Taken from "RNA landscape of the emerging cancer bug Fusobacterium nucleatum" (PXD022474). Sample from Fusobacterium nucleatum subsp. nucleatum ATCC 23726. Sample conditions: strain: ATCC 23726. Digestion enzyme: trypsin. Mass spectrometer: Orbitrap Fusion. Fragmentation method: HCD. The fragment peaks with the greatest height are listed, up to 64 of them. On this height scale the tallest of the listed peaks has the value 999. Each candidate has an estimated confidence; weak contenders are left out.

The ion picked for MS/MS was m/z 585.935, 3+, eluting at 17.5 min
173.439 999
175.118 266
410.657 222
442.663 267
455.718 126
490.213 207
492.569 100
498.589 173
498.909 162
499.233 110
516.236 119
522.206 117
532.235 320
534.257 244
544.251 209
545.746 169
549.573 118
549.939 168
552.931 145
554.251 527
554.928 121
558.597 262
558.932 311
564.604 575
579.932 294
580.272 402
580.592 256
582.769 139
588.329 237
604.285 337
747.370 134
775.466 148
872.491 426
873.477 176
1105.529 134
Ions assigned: 175.118 [y1] | 534.257 [y4] | 872.491 [y7] | 604.285 [y10^2] | 747.370 [y13^2] | 442.663 [b8^2] | 516.236 [y4-H2O] | 564.604 [parent-CH4SO^3] | 579.932 [parent-H2O^3] | 580.272 [parent-NH3^3]
Best match: M(+15.99)DSAKPAEPLKETER with a calcium ion in place of two protons (+37.947 Da); the site is not settled (low)
Precursor neutral mass: 1754.783 Da